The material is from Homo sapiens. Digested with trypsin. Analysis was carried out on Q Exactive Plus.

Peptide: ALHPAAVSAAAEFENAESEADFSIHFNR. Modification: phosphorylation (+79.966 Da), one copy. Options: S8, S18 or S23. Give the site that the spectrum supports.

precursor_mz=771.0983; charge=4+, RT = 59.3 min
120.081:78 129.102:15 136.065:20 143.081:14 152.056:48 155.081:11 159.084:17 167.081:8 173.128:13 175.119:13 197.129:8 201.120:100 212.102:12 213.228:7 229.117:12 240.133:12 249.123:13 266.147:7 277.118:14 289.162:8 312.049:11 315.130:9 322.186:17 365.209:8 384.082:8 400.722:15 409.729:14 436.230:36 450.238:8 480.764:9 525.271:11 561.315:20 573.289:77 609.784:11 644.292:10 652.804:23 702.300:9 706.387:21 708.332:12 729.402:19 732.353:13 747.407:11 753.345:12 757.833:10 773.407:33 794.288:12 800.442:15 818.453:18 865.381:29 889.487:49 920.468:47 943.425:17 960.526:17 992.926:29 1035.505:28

Position of the modification: S18. Written out: ALHPAAVSAAAEFENAES(+79.97)EADFSIHFNR. The signal assigned to y6 at 773.407, y7 at 920.468 and y8 at 1035.505 is compatible with S18 and not with S23. Evidence: b9 at 818.453, b10 at 889.487 and b11 at 960.526. Fits S18. Does not fit S8.

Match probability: 99%
Fragment annotation: 120.08 [immonium F], 143.08 [int. AA], 175.12 [y1], 201.12 [b4-H2O++], 240.13 [int. PAA], 249.12 [int. EF-CO], 277.12 [int. EF], 289.16 [y2], 315.13 [int. ENA], 322.19 [b3], 365.21 [b8-H2O++], 400.72 [b9-H2O++], 409.73 [b9++], 436.23 [y3], 480.76 [b11++], 561.32 [b6], 573.29 [y4], 609.78 [y10-NH3++], 652.80 [y11-H3PO4++], 729.40 [b8-H2O], 747.41 [b8], 773.41 [y6], 800.44 [b9-H2O], 818.45 [b9], 889.49 [b10], 920.47 [y7], 960.53 [b11], 1035.51 [y8]